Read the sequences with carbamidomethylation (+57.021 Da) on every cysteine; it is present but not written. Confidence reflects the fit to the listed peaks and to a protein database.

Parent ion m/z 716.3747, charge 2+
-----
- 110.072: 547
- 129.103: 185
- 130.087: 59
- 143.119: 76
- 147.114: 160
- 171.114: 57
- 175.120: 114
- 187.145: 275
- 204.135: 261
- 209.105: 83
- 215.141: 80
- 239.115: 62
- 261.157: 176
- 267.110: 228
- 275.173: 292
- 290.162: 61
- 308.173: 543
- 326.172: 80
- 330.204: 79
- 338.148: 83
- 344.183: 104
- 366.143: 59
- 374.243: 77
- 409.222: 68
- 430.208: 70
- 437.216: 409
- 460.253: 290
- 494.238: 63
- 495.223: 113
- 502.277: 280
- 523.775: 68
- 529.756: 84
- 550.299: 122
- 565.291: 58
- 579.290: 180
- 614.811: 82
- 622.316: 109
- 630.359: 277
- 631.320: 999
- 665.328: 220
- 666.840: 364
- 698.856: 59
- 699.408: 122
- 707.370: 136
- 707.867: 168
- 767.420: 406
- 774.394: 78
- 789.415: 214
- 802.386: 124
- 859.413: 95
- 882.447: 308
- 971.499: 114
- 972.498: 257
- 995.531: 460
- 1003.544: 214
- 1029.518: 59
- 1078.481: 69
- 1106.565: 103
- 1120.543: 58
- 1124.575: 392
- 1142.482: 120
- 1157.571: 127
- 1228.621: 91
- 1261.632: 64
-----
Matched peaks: y(1) +K 147.11, y(2) +G 204.14, y(3) +A 275.17, y(5) +GQ 460.25, y(7) +GI 630.36, y(8) +H 767.42, y(9) +N(deam) 882.45, y(10) +I 995.53, y(11) +E 1124.58, y(12) +H 1261.63, y(12)^2 631.32, y(13)^2 +A 666.84, b(2) +VA 171.11, b(3) +H 308.17, b(4) +E 437.22, b(5) +I 550.30, b(6) +N(deam) 665.33, b(7) +H 802.39, b(8) +G 859.41, b(8)^2 430.21, b(9) +I 972.50, b(10) +G 1029.52, b(11) +Q 1157.57, b(11)^2 579.29, b(12) +A 1228.62, b(12)^2 614.81, y(1)-H2O 129.10, y(1)-NH3 130.09, y(11)-H2O 1106.57, y(12)-H2O^2 622.32, b(3)-H2O 290.16, a(2) 143.12, a(4) 409.22, a(7) 774.39, p-H2O^2 707.37, p-NH3^2 707.87, AH internal 209.11, HE-CO internal 239.12, HE internal 267.11, AHE internal 338.15, HEIN(deam) internal 495.22, Imm-H 110.07
Leading candidate: VAHEIN(deam)HGIGQAGK
Confidence: very strong, 99%
Precursor error: +5.7 ppm
Explained intensity: 78%
Protein: Suprabasin (SBSN, Q6UWP8)
Species: Homo sapiens
Observed mass: 1430.735 Da

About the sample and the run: organism=Homo sapiens. Experimental condition: material: saliva; clinical group: healthy. Enzymatic digestion was performed using trypsin. Frag. method: HCD.